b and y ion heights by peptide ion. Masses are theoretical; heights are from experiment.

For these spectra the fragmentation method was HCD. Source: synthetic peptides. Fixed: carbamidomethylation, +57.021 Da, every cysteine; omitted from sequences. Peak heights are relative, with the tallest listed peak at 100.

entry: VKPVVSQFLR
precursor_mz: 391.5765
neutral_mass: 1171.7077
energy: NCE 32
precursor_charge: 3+
mzs: [175.119, 218.139, 228.171, 288.203, 325.223, 424.292, 435.271, 443.263, 473.279, 523.360, 537.327, 563.330, 610.392, 650.362, 749.430, 848.499, 945.552]
intensities: [54.0, 3.0, 11.0, 35.0, 13.0, 18.0, 100.0, 1.0, 2.0, 3.0, 2.0, 40.0, 2.0, 81.0, 30.0, 11.0, 5.0]
ann: ["y(1)", "y(3)^2", "b(2)", "y(2)", "b(3)", "b(4)", "y(3)", "b(8)^2", "y(8)^2", "b(5)", "y(9)^2", "y(4)", "b(6)", "y(5)", "y(6)", "y(7)", "y(8)"]

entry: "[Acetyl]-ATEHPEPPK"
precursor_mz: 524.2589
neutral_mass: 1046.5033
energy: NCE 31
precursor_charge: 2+
mzs: [147.113, 215.103, 244.166, 341.218, 344.145, 352.690, 402.680, 417.211, 467.735, 470.261, 481.204, 567.314, 578.257, 704.373, 707.299, 804.352, 833.415, 934.463]
intensities: [6.0, 7.0, 25.0, 100.0, 2.0, 16.0, 2.0, 4.0, 19.0, 4.0, 36.0, 38.0, 2.0, 12.0, 56.0, 13.0, 6.0, 5.0]
ann: ["y(1)", "b(2)", "y(2)", "y(3)", "b(3)", "y(6)^2", "b(7)^2", "y(7)^2", "y(8)^2", "y(4)", "b(4)", "y(5)", "b(5)", "y(6)", "b(6)", "b(7)", "y(7)", "y(8)"]

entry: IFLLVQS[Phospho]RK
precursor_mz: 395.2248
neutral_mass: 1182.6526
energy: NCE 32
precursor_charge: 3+
mzs: [147.113, 152.111, 261.160, 303.214, 349.173, 374.244, 405.715, 462.257, 470.212, 598.271, 714.455, 810.423]
intensities: [4.0, 1.0, 100.0, 7.0, 2.0, 21.0, 3.0, 2.0, 3.0, 2.0, 8.0, 6.0]
ann: ["y(1)", "y(2)^2", "b(2)", "y(2)", "y(5)^2", "b(3)", "y(6)^2", "y(7)^2", "y(3)", "y(4)", "b(6)", "y(6)"]

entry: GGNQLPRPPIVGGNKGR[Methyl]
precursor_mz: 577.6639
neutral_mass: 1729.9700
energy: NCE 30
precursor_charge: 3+
mzs: [115.050, 189.135, 229.093, 301.672, 351.206, 357.152, 410.725, 459.251, 470.236, 504.801, 545.315, 567.289, 582.852, 602.337, 631.378, 687.920, 701.405, 723.390, 751.949, 808.971, 911.542, 1008.595, 1030.579]
intensities: [2.0, 2.0, 5.0, 4.0, 5.0, 7.0, 1.0, 2.0, 3.0, 4.0, 2.0, 3.0, 3.0, 14.0, 100.0, 30.0, 10.0, 2.0, 11.0, 2.0, 1.0, 6.0, 3.0]
ann: ["b(2)", "y(1)", "b(3)", "y(6)^2", "y(7)^2", "b(4)", "b(8)^2", "b(9)^2", "b(5)", "y(10)^2", "y(5)", "b(6)", "y(11)^2", "y(6)", "y(12)^2", "y(13)^2", "y(7)", "b(7)", "y(14)^2", "y(15)^2", "y(9)", "y(10)", "b(10)"]

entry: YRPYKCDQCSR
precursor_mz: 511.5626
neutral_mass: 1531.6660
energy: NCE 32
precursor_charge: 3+
mzs: [175.119, 262.151, 320.172, 354.695, 413.153, 417.224, 422.182, 434.710, 477.200, 492.224, 550.240, 556.253, 558.732, 580.288, 607.258, 636.268, 665.267, 685.309, 708.383, 825.298, 953.393, 983.440, 1116.456]
intensities: [14.3, 19.6, 53.6, 7.1, 30.3, 3.6, 62.5, 55.4, 21.4, 62.5, 100.0, 5.4, 7.1, 62.5, 60.7, 3.6, 94.6, 7.1, 69.6, 76.8, 10.7, 3.6, 3.6]
ann: ["y(1)", "y(2)", "b(2)", "b(5)^2", "y(6)^2", "b(3)", "y(3)", "b(6)^2", "y(7)^2", "b(7)^2", "y(4)", "b(8)^2", "y(8)^2", "b(4)", "y(9)^2", "b(9)^2", "y(5)", "y(10)^2", "b(5)", "y(6)", "y(7)", "b(7)", "y(8)"]

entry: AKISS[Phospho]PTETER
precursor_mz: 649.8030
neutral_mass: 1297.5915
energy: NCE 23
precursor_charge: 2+
mzs: [175.119, 200.139, 313.223, 400.255, 405.209, 534.252, 550.237, 567.254, 614.284, 732.352, 894.397, 899.351, 986.383, 1099.467, 1124.487]
intensities: [11.0, 47.0, 22.0, 12.0, 14.0, 5.0, 16.0, 13.0, 11.0, 100.0, 11.0, 14.0, 43.0, 45.0, 13.0]
ann: ["y(1)", "b(2)", "b(3)", "b(4)", "y(3)", "y(4)", "y(9)^2", "b(5)", "y(10)^2", "y(6)", "b(8)", "y(7)", "y(8)", "y(9)", "b(10)"]

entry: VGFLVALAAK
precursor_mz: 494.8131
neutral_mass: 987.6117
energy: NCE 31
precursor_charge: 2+
mzs: [147.113, 157.097, 218.150, 289.187, 304.166, 343.234, 402.271, 416.768, 417.250, 473.308, 516.318, 572.377, 587.355, 685.461, 832.529, 889.551]
intensities: [5.0, 22.0, 10.0, 16.0, 43.0, 2.0, 15.0, 6.0, 12.0, 50.0, 2.0, 100.0, 1.0, 63.0, 24.0, 68.0]
ann: ["y(1)", "b(2)", "y(2)", "y(3)", "b(3)", "y(7)^2", "y(4)", "y(8)^2", "b(4)", "y(5)", "b(5)", "y(6)", "b(6)", "y(7)", "y(8)", "y(9)"]

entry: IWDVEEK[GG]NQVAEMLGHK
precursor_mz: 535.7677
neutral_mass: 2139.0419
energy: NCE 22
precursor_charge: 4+
mzs: [147.113, 227.642, 293.163, 300.171, 341.193, 357.684, 393.202, 415.198, 442.737, 454.277, 456.907, 499.921, 506.766, 507.748, 514.266, 542.935, 563.787, 564.770, 575.958, 585.318, 614.300, 628.799, 643.309, 665.319, 676.327, 678.333, 684.856, 713.852, 714.360, 749.378, 772.351, 778.373, 785.397, 813.899, 843.893, 863.433, 884.466, 920.947]
intensities: [3.0, 1.0, 4.0, 23.0, 7.0, 1.0, 6.0, 10.0, 3.0, 7.0, 4.0, 4.0, 4.0, 12.0, 6.0, 8.0, 12.0, 5.0, 13.0, 8.0, 100.0, 14.0, 4.0, 3.0, 88.0, 5.0, 6.0, 2.0, 15.0, 6.0, 3.0, 5.0, 21.0, 11.0, 2.0, 3.0, 3.0, 2.0]
ann: ["y(1)", "y(4)^2", "y(5)^2", "b(2)", "y(3)", "y(6)^2", "y(7)^2", "b(3)", "y(8)^2", "y(4)", "y(11)^3", "y(12)^3", "y(9)^2", "b(7)^2", "b(4)", "y(13)^3", "y(10)^2", "b(8)^2", "y(14)^3", "y(5)", "y(15)^3", "b(9)^2", "b(5)", "b(16)^3", "y(16)^3", "b(10)^2", "y(11)^2", "b(11)^2", "y(6)", "y(12)^2", "b(6)", "b(12)^2", "y(7)", "y(13)^2", "b(13)^2", "y(14)^2", "y(8)", "y(15)^2"]

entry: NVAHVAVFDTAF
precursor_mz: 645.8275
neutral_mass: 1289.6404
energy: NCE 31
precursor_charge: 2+
mzs: [166.086, 214.119, 237.123, 285.156, 338.171, 419.732, 422.215, 477.246, 521.283, 527.769, 563.288, 592.320, 691.389, 770.372, 838.457, 953.484, 1054.532, 1125.569]
intensities: [60.0, 16.0, 41.0, 3.0, 2.0, 3.0, 23.0, 7.0, 33.0, 28.0, 3.0, 48.0, 100.0, 4.0, 35.0, 44.0, 15.0, 6.0]
ann: ["y(1)", "b(2)", "y(2)", "b(3)", "y(3)", "b(8)^2", "b(4)", "b(9)^2", "b(5)", "b(10)^2", "b(11)^2", "b(6)", "b(7)", "y(7)", "b(8)", "b(9)", "b(10)", "b(11)"]

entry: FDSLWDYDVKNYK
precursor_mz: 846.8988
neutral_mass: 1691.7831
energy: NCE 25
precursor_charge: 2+
mzs: [147.113, 263.103, 310.176, 350.135, 424.219, 463.219, 552.314, 615.793, 649.298, 651.382, 672.335, 715.851, 764.325, 766.409, 773.365, 927.388, 929.473, 1042.415, 1044.500, 1141.484, 1230.579, 1343.663, 1383.622, 1430.695, 1546.685]
intensities: [9.0, 23.0, 10.0, 47.0, 23.0, 16.0, 18.0, 19.0, 12.0, 18.0, 19.0, 88.0, 15.0, 22.0, 25.0, 6.0, 32.0, 6.0, 66.0, 6.0, 100.0, 7.0, 4.0, 8.0, 7.0]
ann: ["y(1)", "b(2)", "y(2)", "b(3)", "y(3)", "b(4)", "y(4)", "y(9)^2", "b(5)", "y(5)", "y(10)^2", "y(11)^2", "b(6)", "y(6)", "y(12)^2", "b(7)", "y(7)", "b(8)", "y(8)", "b(9)", "y(9)", "y(10)", "b(11)", "y(11)", "b(12)"]

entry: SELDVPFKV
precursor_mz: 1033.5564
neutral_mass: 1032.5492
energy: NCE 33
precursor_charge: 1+
mzs: [217.082, 246.181, 330.166, 393.250, 445.193, 490.302, 544.261, 589.371, 641.314, 704.398, 817.482]
intensities: [50.0, 67.0, 14.0, 17.0, 51.0, 100.0, 6.0, 17.0, 2.0, 2.0, 2.0]
ann: ["b(2)", "y(2)", "b(3)", "y(3)", "b(4)", "y(4)", "b(5)", "y(5)", "b(6)", "y(6)", "y(7)"]

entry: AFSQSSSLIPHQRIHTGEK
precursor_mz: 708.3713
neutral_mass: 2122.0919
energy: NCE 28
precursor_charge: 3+
mzs: [147.113, 219.113, 306.145, 333.177, 553.297, 571.283, 601.823, 658.365, 714.907, 758.423, 801.939, 845.445, 909.484, 953.000, 968.527, 1026.535, 1202.639]
intensities: [8.0, 32.0, 8.0, 7.0, 6.0, 6.0, 59.0, 13.0, 9.0, 15.0, 48.0, 96.0, 27.0, 100.0, 8.0, 6.0, 28.0]
ann: ["y(1)", "b(2)", "b(3)", "y(3)", "y(9)^2", "y(5)", "y(10)^2", "y(11)^2", "y(12)^2", "y(13)^2", "y(14)^2", "b(15)^2", "y(16)^2", "y(17)^2", "y(8)", "y(18)^2", "y(10)"]

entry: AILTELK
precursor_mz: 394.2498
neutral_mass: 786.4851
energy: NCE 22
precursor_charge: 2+
mzs: [147.113, 185.128, 260.197, 298.213, 302.189, 358.731, 389.239, 490.287, 603.371, 716.455]
intensities: [2.0, 35.0, 7.0, 2.0, 5.0, 3.0, 2.0, 18.0, 100.0, 2.0]
ann: ["y(1)", "b(2)", "y(2)", "b(3)", "y(5)^2", "y(6)^2", "y(3)", "y(4)", "y(5)", "y(6)"]

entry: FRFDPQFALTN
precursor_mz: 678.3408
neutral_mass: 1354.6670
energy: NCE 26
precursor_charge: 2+
mzs: [133.061, 234.108, 304.177, 347.193, 396.195, 418.230, 469.730, 505.248, 561.790, 565.298, 566.272, 612.314, 663.325, 790.409, 791.383, 938.452, 1009.489, 1122.573, 1223.621]
intensities: [8.0, 40.0, 2.0, 9.0, 9.0, 4.0, 45.0, 96.0, 28.0, 2.0, 32.0, 44.0, 2.0, 4.0, 41.0, 39.0, 100.0, 65.0, 5.0]
ann: ["y(1)", "y(2)", "b(2)", "y(3)", "b(6)^2", "y(4)", "b(7)^2", "b(8)^2", "b(9)^2", "y(5)", "b(4)", "b(10)^2", "b(5)", "y(7)", "b(6)", "b(7)", "b(8)", "b(9)", "b(10)"]